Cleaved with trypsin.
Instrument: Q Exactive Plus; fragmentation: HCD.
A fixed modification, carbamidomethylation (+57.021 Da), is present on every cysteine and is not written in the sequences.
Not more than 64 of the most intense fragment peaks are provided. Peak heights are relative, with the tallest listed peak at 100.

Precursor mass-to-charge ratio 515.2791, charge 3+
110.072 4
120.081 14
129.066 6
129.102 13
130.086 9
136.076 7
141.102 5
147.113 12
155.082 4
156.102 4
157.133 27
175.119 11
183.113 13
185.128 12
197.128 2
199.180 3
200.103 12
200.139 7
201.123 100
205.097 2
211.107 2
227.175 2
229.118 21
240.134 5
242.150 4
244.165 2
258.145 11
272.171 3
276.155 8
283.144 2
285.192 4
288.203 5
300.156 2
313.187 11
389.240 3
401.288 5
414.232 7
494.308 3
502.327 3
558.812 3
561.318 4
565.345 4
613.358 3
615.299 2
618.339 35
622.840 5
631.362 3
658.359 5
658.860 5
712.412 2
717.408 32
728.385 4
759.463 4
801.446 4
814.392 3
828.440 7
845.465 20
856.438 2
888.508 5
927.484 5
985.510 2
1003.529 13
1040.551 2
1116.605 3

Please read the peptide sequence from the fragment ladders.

A neutral mass of 1542.815 Da follows from the precursor at m/z 515.2791 with charge 3+.

y ions, from the C-terminus, starting at water plus a proton (19.018):
y1 147.113: +128.095 = K
y2 276.155: +129.042 = E
y3 389.240: +113.085 = L/I
y4 502.327: +113.087 = L/I
y5 631.362: +129.035 = E
y6 759.463: +128.101 = K
y7 888.508: +129.045 = E
y8 1003.529: +115.021 = D
y9 1116.605: +113.076 = L/I
Last y ion to MH+: 427.22 = a gap, not read here

b ladder, starting at 1.007 for a proton, read from the N-terminus:
b2 229.118: +228.111 = possibly D + L/I, or E + V, or M + P
b3 300.156: +71.038 = A

Between the cleavages of b 300.156 and y 1116.605, by the precursor mass: 128.07 = possibly Q, or A + G

So far the sequence reads [228.111 Da]A[128.07 Da]LDEKELLEK, with masses in place of the unread parts. L stands for leucine or isoleucine, which have the same mass.

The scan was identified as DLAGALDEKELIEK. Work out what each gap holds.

228.111 Da is DL, whose residues add up to 228.111.
128.07 Da is GA, whose residues add up to 128.059.
Peptide mass: 1542.814 Da (calculated).

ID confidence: 0.99
Assigned peaks: y1-H2O at 129.102 | y1-NH3 at 130.086 | y1 at 147.113 | int AGA at 200.103 | a2 at 201.123 | b2-H2O at 211.107 | b2 at 229.118 | int LAG at 242.150 | y2-H2O at 258.145 | y2 at 276.155 | b3 at 300.156 | int LAGA at 313.187 | y3 at 389.240 | y4 at 502.327 | y9 2+ at 558.812 | y5-H2O at 613.358 | y11 2+ at 622.840 | y5 at 631.362 | y12 2+ at 658.359 | y12 2+ isotope at 658.860 | y6 at 759.463 | y7 at 888.508 | y8 at 1003.529 | y9 at 1116.605